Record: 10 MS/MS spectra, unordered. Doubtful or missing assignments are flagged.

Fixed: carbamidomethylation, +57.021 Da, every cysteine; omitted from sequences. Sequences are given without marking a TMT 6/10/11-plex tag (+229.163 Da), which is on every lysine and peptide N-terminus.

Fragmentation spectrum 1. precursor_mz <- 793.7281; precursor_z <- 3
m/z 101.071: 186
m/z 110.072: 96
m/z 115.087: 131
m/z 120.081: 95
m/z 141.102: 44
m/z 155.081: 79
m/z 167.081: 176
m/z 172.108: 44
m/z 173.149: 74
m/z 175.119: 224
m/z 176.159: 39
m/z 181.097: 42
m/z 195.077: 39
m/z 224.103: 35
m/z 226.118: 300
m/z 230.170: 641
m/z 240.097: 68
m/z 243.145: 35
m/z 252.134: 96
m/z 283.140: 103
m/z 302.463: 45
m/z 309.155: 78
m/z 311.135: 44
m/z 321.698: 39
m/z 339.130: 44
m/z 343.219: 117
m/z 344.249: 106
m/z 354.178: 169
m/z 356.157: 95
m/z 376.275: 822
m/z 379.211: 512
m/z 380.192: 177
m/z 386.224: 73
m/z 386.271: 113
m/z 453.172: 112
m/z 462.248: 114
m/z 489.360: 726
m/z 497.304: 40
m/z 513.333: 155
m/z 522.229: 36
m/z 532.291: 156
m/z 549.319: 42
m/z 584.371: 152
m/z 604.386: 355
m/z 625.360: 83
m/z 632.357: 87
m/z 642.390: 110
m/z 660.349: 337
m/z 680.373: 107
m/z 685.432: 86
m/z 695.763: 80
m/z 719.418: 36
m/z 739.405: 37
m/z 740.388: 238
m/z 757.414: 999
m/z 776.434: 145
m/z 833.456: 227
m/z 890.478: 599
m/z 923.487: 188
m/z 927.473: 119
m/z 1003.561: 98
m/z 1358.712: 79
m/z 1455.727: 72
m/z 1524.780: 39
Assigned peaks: 376.275 y1 +K, 489.360 y2 +L, 604.386 y3 +D, 719.418 y4 +D, 776.434 y5 +G, 833.456 y6 +G, 890.478 y7 +G, 1003.561 y8 +L, 1358.712 y12, 386.271 b1 +R, 642.390 b3 +QQ, 321.698 b3++, 757.414 b4 +D, 379.211 b4++, 1524.780 y14-H3PO4, 497.304 b2-NH3, 625.360 b3-NH3, 739.405 b4-H2O, 740.388 b4-NH3, 923.487 b6-H3PO4, 462.248 b6-H3PO4++, 155.081 internal-PG, 356.157 internal-PGSN, 101.071 imm Q, 230.170 tag ion
Proposed sequence: RQQDPS(+79.97)PGSNLGGGDDLK
Est. probability: 99%
Mods: phosphorylation on S6
Calculated monoisotopic mass: 2378.1633 Da

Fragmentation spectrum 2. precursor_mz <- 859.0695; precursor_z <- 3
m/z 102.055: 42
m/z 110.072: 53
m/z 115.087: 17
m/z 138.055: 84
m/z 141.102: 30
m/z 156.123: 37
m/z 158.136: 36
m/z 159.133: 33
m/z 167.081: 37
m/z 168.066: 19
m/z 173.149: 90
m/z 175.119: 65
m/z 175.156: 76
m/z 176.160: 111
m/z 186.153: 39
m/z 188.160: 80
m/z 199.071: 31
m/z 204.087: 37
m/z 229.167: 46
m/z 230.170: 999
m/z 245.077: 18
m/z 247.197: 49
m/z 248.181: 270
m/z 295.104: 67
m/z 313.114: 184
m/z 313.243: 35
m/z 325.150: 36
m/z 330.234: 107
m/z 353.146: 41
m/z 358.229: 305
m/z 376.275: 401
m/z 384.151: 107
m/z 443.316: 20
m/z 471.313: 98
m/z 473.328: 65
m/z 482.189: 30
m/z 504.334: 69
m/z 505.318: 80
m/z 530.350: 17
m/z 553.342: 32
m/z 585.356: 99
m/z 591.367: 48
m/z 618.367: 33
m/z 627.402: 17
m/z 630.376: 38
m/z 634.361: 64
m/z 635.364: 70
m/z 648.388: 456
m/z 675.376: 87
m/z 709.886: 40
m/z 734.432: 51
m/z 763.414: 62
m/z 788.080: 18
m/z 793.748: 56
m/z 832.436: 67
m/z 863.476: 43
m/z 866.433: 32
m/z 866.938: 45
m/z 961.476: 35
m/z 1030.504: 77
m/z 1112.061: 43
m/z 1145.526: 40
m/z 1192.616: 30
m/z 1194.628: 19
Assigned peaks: 376.275 y1 +K, 504.334 y2 +Q, 591.367 y3 +S, 648.388 y4 +G, 763.414 y5 +D, 358.229 b1 +Q, 471.313 b2 +I, 585.356 b3 +N, 553.342 b5++ +YK, 675.376 b7++ +ED, 630.376 y4-H2O, 832.436 y6-H3PO4, 961.476 y7-H3PO4, 709.886 b8-H3PO4++, 330.234 a1, 443.316 a2, 635.364 internal-NYK, 102.055 imm E, 230.170 tag ion
Proposed sequence: QINYKEDS(+79.97)ES(+79.97)DGSQK
Est. probability: 99%
Mods: phosphorylation on S8 and phosphorylation on S10
Calculated monoisotopic mass: 2574.1860 Da

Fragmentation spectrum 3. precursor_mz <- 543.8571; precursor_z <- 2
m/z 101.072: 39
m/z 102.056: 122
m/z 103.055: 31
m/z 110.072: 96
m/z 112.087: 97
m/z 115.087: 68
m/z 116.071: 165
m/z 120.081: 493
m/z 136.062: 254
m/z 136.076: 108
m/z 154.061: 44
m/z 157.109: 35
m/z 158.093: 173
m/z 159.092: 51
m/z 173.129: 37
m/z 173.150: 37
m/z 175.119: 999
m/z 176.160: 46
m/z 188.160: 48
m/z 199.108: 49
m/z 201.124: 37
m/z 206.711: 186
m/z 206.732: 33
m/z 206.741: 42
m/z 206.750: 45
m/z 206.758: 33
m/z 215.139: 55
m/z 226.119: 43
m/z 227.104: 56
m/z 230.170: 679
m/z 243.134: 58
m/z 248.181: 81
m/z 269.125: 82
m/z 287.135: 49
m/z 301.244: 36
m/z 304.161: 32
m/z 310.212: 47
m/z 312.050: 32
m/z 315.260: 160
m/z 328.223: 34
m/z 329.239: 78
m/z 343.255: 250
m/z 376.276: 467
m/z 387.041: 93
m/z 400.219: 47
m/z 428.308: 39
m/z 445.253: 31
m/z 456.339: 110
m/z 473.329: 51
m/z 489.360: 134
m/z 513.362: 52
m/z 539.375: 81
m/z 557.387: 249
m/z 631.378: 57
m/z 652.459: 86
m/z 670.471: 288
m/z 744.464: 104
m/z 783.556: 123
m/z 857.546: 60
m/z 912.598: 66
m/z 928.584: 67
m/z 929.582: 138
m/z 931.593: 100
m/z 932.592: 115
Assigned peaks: 175.119 y1 +R, 304.161 y2 +E, 631.378 y5 +TLI, 744.464 y6 +I, 343.255 b1 +L, 456.339 b2 +I, 557.387 b3 +T, 670.471 b4 +L, 783.556 b5 +I, 912.598 b6 +E, 157.109 y1-H2O, 158.093 y1-NH3, 287.135 y2-NH3, 400.219 y3-NH3, 539.375 b3-H2O, 652.459 b4-H2O, 315.260 a1, 310.212 internal-ITL-H2O, 328.223 internal-ITL, 102.056 imm E, 112.087 imm R-NH3, 230.170 tag ion
Proposed sequence: LITLIER
Est. probability: 99%
Mods: only the fixed ones
Calculated monoisotopic mass: 1085.7011 Da

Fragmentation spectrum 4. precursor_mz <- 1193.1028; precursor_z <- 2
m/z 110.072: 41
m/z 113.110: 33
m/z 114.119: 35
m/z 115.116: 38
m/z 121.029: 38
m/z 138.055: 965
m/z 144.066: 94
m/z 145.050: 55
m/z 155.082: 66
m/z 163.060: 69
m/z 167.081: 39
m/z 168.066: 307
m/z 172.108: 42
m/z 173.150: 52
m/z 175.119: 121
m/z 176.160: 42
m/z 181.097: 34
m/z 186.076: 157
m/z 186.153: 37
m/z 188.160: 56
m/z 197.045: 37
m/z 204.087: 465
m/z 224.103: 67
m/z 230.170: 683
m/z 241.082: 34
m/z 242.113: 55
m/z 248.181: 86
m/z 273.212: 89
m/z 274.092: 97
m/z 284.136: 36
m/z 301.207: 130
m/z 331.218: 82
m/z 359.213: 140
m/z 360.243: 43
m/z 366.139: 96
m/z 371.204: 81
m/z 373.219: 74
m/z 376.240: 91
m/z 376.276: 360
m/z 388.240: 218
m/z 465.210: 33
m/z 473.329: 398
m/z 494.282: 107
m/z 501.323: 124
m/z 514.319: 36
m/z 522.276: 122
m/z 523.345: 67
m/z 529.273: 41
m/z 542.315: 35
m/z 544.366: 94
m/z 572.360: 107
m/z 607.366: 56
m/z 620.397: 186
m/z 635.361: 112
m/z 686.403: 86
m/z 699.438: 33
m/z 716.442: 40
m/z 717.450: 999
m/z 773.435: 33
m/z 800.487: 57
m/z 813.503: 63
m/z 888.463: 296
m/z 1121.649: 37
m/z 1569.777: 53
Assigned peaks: none
Proposed sequence: no peptide assigned

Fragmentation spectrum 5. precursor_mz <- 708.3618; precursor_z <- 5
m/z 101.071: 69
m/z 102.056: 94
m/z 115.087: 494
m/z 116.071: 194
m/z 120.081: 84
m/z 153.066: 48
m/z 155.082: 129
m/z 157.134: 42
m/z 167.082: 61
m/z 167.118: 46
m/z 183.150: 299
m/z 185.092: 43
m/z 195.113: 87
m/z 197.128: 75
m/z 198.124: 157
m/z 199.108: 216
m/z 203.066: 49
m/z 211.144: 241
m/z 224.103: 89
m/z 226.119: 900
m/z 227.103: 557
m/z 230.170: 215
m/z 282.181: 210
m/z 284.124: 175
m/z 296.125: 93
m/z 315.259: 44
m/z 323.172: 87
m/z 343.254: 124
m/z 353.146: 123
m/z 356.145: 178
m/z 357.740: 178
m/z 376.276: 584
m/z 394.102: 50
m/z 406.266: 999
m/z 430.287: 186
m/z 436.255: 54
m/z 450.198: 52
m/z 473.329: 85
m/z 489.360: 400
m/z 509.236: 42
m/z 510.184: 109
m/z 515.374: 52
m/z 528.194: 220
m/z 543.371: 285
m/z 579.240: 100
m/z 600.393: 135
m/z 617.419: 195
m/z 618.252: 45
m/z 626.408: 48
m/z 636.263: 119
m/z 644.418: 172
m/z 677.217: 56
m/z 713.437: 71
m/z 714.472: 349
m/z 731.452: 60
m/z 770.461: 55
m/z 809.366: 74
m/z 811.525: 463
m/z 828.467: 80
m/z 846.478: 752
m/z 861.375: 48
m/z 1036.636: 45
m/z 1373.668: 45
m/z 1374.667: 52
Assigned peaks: none
Proposed sequence: unassigned

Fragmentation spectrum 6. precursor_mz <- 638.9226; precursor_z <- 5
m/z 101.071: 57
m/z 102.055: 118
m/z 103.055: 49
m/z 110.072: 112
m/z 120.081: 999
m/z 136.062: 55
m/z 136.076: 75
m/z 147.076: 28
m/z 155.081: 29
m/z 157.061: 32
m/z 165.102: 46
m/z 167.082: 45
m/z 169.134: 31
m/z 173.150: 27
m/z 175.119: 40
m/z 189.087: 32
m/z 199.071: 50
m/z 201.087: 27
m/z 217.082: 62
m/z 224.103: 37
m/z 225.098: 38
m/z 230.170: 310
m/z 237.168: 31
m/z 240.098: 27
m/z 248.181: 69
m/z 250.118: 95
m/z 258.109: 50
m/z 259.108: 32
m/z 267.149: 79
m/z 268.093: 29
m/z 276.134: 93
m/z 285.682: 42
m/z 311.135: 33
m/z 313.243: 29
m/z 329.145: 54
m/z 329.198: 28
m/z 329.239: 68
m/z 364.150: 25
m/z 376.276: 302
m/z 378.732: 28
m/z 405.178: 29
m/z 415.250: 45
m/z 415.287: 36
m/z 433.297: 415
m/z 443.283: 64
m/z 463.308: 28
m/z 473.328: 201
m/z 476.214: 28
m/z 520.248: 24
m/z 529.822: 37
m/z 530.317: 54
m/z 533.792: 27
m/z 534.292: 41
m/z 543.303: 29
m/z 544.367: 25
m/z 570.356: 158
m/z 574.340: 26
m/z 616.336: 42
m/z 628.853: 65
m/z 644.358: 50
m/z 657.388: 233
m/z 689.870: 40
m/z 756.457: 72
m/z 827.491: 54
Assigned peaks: none
Proposed sequence: not identified

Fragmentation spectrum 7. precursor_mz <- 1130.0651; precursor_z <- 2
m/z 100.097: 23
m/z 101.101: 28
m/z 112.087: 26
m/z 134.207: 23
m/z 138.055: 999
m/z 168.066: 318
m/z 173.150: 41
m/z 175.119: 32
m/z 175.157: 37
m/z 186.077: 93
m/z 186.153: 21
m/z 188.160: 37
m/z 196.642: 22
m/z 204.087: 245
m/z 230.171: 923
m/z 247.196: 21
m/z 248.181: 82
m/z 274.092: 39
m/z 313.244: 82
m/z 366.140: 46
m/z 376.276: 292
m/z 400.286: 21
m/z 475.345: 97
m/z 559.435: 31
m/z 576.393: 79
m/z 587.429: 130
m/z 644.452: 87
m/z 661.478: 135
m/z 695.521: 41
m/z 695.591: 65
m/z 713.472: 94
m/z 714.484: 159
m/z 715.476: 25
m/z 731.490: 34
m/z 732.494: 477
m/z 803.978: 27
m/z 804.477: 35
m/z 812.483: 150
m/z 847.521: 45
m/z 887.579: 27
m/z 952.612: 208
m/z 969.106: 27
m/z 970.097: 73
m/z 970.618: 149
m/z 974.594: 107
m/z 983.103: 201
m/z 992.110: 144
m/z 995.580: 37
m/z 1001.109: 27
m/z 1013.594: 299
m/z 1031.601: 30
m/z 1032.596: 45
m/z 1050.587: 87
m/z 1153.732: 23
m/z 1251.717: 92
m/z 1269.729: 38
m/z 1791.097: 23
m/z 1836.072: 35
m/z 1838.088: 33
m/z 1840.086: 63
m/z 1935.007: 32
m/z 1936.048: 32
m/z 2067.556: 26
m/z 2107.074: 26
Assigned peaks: 376.276 y1 +K, 475.345 y2 +V, 576.393 y3 +T, 732.494 y4 +R, 847.521 y5 +D, 587.429 b1 +K, 644.452 b2 +G, 714.484 y4-H2O, 1013.594 y7-H3PO4, 713.472 b3-H3PO4, 1050.587 b5-H3PO4, 559.435 a1, 112.087 imm R-NH3, 230.171 tag ion, 715.476 y4-H2O isotope
Proposed sequence: KGS(+79.97)RT(+79.97)PS(+79.97)DRTVK
Est. probability: 99%
Mods: phosphorylation on S3, phosphorylation on T5 and phosphorylation on S7
Calculated monoisotopic mass: 2258.1195 Da

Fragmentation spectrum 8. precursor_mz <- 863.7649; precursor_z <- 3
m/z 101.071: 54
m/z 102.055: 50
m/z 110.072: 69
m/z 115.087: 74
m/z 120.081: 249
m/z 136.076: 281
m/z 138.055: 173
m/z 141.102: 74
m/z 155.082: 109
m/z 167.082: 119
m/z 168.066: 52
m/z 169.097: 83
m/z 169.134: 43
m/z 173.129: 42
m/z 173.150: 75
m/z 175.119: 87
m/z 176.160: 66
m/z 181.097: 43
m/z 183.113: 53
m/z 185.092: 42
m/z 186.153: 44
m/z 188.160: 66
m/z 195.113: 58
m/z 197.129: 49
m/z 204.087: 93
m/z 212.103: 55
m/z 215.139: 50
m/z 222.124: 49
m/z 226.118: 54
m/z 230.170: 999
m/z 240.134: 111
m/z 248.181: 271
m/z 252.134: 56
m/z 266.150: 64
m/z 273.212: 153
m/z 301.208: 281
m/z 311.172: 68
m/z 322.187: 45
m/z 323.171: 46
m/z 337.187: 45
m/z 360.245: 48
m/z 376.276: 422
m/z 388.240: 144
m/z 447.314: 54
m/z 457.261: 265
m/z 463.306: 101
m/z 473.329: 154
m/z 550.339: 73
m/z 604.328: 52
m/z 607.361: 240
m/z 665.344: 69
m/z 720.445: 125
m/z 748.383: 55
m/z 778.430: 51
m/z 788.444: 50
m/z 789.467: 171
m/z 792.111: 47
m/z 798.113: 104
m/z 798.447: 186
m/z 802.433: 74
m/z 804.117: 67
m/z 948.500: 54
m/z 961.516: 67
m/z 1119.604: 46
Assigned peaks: none
Proposed sequence: unidentified

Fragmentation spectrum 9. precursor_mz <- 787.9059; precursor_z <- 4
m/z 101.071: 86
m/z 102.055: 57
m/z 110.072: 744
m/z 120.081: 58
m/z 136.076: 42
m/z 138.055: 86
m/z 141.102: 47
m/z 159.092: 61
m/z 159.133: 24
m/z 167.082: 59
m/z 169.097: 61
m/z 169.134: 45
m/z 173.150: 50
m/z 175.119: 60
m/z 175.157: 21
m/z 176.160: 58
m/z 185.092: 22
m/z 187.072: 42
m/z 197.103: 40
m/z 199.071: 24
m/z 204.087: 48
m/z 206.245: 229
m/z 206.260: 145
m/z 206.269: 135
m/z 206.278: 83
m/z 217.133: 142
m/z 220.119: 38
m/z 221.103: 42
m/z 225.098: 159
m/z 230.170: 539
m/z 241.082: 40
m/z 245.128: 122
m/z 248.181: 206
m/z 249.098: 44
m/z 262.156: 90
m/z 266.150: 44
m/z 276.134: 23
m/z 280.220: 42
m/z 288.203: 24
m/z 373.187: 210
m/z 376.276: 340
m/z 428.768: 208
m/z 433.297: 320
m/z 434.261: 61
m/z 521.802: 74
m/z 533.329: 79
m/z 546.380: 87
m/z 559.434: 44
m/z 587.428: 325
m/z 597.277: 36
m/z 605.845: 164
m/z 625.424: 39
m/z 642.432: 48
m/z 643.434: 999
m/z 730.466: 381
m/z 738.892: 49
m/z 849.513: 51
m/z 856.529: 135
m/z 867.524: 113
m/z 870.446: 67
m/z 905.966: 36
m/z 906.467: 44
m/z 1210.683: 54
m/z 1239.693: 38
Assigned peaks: none
Proposed sequence: none found

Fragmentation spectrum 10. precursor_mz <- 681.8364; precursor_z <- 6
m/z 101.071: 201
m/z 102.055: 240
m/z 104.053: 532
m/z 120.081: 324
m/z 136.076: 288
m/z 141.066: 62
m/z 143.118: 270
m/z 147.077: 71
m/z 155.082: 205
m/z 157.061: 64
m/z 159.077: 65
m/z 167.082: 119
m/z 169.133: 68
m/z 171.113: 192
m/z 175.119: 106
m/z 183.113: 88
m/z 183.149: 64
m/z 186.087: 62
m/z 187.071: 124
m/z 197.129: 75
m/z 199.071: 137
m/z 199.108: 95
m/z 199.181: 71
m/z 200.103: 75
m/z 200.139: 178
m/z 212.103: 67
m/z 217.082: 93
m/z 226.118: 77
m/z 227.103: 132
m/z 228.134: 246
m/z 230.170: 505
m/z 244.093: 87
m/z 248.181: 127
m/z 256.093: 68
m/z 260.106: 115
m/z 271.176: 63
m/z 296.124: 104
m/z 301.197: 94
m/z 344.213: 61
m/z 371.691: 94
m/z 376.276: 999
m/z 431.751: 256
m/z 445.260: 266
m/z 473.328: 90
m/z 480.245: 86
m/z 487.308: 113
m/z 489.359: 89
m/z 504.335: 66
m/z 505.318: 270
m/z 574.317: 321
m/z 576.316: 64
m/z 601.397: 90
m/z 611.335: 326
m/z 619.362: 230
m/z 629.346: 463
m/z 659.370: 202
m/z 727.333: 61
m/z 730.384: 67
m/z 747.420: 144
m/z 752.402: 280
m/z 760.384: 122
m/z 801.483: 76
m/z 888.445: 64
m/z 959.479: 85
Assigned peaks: none
Proposed sequence: unidentified

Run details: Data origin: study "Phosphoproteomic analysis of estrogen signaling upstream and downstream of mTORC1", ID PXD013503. Source organism: Homo sapiens. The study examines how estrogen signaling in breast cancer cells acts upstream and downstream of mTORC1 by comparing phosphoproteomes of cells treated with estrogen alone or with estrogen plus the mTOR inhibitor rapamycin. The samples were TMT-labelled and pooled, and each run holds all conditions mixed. Recorded on Q Exactive.